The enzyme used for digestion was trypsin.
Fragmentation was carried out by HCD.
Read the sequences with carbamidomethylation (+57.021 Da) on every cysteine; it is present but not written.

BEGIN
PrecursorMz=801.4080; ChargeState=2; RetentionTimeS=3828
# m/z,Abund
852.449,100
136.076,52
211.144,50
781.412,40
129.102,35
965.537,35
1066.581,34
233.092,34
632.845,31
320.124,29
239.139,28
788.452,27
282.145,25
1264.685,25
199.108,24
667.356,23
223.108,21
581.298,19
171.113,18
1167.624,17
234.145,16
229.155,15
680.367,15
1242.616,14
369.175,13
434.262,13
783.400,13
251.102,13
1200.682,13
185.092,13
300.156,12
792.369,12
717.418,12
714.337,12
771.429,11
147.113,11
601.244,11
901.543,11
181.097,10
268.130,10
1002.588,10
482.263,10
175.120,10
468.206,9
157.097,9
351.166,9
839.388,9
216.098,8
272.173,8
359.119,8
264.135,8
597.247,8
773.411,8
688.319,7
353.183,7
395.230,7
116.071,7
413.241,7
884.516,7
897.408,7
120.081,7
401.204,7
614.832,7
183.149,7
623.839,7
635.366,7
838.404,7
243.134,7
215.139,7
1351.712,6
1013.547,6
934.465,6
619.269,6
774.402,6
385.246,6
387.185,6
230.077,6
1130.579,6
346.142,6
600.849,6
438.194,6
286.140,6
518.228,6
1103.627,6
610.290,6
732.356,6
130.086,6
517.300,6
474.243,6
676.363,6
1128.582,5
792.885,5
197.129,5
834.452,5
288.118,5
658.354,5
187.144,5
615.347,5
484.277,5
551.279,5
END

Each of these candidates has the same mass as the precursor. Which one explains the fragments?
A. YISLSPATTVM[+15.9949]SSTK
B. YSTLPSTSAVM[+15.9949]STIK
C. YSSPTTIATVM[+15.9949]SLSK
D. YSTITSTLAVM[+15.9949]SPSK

Best fit: C
Matching the b and y ions to the spectrum gives 1 for A, 5 for B, 15 for C and 5 for D.

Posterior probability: 99%
Peak labels: 147.113: y(1) +K, 234.145: y(2) +S, 434.262: y(4) +SL, 581.298: y(5) +M[+15.9949], 680.367: y(6) +V, 781.412: y(7) +T, 852.449: y(8) +A, 965.537: y(9) +I, 1066.581: y(10) +T, 1167.624: y(11) +T, 1264.685: y(12) +P, 632.845: y(12)^2, 1351.712: y(13) +S, 676.363: y(13)^2, 251.102: b(2) +YS, 129.102: y(1)-H2O, 130.086: y(1)-NH3, 517.300: y(5)-CH4SO, 717.418: y(7)-CH4SO, 788.452: y(8)-CH4SO, 834.452: y(8)-H2O, 1002.588: y(10)-CH4SO, 1103.627: y(11)-CH4SO, 1200.682: y(12)-CH4SO, 600.849: y(12)-CH4SO^2, 623.839: y(12)-H2O^2, 667.356: y(13)-H2O^2, 233.092: b(2)-H2O, 320.124: b(3)-H2O, 518.228: b(5)-H2O, 619.269: b(6)-H2O, 732.356: b(7)-H2O, 223.108: a(2), 792.885: parent-NH3^2, 157.097: internal SP-CO, 171.113: internal PT-CO, 181.097: internal PT-H2O, 185.092: internal SP, 187.144: internal TI-CO, 197.129: internal TI-H2O, 199.108: internal PT, 215.139: internal TI, 268.130: internal SPT-H2O, 282.145: internal PTT-H2O, 286.140: internal SPT, 300.156: internal PTT, 385.246: internal IATV, 387.185: internal SPTT, 413.241: internal PTTI, 484.277: internal PTTIA, 136.076: immonium Y